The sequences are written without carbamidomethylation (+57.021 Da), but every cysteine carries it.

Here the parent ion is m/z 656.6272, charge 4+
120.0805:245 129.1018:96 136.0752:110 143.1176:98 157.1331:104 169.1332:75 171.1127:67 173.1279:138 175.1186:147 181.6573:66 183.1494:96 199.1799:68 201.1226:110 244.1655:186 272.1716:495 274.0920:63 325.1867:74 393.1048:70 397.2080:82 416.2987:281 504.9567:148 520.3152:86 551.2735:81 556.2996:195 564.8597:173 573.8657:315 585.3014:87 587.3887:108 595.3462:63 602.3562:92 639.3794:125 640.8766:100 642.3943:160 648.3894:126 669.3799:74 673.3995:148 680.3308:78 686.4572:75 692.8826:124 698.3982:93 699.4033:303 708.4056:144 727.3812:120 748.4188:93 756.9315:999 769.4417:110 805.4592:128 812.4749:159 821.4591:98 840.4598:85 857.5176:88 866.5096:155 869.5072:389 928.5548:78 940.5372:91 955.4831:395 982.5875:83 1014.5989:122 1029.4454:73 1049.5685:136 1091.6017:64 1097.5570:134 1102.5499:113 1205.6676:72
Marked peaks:
416.2987	y3
602.3562	y5
673.3995	y6
857.5176	y8
928.5548	y9
1091.6017	y10
1205.6676	y11
708.4056	y13²⁺
756.9315	y14²⁺
504.9567	y14³⁺
821.4591	y15²⁺
699.4033	b7
812.4749	b8
869.5072	b9
982.5875	b10
129.1018	y1-H2O
748.4188	y14-NH3²⁺
169.1332	b3-H2O²⁺
325.1867	internal PLN
397.2080	internal GLEP
585.3014	internal PPLNY
136.0752	Imm-Y
Ranking:
1. KIIESGAIGLEPPLNYAALAADIRK (prob. 0.99)
PTMs: none
Formula: C119H199N31O35
Intensity explained: 40%
Bond coverage: 13 of 24
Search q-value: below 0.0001
Species: Mycobacterium tuberculosis

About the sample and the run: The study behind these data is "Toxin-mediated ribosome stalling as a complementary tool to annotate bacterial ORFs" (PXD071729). Species: Mycobacterium tuberculosis H37Rv. Peptides were produced with trypsin as the protease. The spectra were recorded on Orbitrap Eclipse.